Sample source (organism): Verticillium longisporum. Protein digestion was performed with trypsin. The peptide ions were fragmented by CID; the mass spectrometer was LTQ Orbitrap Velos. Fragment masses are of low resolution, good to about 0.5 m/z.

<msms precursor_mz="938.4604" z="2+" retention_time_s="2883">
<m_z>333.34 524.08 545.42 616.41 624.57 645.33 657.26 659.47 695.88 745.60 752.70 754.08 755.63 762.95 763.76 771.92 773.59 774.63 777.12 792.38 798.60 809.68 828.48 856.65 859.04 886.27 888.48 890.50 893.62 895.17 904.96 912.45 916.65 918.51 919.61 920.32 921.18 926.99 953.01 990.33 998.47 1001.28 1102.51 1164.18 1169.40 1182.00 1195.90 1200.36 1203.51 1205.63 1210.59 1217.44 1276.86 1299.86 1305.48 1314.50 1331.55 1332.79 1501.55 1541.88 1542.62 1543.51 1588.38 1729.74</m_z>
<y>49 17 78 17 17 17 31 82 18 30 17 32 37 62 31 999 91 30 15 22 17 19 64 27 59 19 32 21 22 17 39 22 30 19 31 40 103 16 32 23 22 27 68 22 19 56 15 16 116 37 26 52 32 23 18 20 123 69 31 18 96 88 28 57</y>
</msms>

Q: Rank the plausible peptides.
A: GYIPLETTDLNNPDWK (0.99)

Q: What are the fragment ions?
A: {"y2": 333.34, "y4": 545.42, "y5": 659.47, "y13 2+": 771.92, "y6": 773.59, "y6 iso1": 774.63, "y14 2+": 828.48, "b9": 990.33, "y8": 1001.28, "y9": 1102.51, "y10": 1203.51, "b11": 1217.44, "b12": 1331.55, "y13": 1542.62, "y13 iso1": 1543.51, "b15": 1729.74}

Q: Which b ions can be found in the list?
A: b9, b11, b12 and b15.

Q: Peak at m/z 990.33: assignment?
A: m/z 990.33 is assigned as b9, that is, the first 9 residues (GYIPLETTD), charge 1+.